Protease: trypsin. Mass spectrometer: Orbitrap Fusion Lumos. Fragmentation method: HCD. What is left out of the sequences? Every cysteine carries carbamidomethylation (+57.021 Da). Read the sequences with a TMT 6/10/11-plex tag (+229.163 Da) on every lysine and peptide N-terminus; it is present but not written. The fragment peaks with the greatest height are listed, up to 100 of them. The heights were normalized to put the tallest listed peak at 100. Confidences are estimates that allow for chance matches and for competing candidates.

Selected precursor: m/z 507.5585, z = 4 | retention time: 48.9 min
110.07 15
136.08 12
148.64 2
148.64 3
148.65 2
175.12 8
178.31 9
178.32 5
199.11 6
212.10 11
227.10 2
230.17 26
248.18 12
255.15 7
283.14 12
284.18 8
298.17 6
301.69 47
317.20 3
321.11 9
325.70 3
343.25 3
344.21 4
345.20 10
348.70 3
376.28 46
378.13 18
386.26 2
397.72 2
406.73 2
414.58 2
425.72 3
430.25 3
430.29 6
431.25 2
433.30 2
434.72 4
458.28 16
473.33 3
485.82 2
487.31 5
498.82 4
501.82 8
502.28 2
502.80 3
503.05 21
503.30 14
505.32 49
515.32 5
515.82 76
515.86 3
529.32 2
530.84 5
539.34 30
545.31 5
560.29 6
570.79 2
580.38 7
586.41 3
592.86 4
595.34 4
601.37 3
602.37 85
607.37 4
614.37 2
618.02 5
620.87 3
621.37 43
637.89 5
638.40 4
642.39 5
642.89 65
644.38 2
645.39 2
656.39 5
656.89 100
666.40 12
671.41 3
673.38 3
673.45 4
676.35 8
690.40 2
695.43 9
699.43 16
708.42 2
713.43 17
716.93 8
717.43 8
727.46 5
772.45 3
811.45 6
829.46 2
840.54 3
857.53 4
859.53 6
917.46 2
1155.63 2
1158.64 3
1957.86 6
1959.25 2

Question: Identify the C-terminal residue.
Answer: That is lysine (K).

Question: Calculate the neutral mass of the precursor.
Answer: 2026.205 Da, calculated as (m/z − 1.00728) × 4.

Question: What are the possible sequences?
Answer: {"NSELKPGGAIPEK": 0.99}

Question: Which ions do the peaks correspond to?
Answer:
199.11  int. PE-CO
212.10  int. PGG
227.10  int. PE
230.17  intact tag
283.14  int. PGGA
301.69  y3(2+)
344.21  b1
376.28  y1
431.25  b2
487.31  y2-H2O
503.30  p-NH3(4+)
505.32  y2
515.82  b5(2+)
560.29  b3
592.86  b7(2+)
602.37  y3
621.37  b8(2+)
656.89  b9(2+)
673.38  b4
713.43  b10(2+)

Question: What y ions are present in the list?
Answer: y1, y2 and y3.

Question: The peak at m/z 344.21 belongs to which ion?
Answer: That peak, m/z 344.21, is b1: the first residue (N), charge 1+.

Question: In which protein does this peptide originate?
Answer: (thale cress) hypothetical protein (AT9943_LOCUS20646, A0A7G2FCR6), residues 372 to 384 (shared; other genes: 12).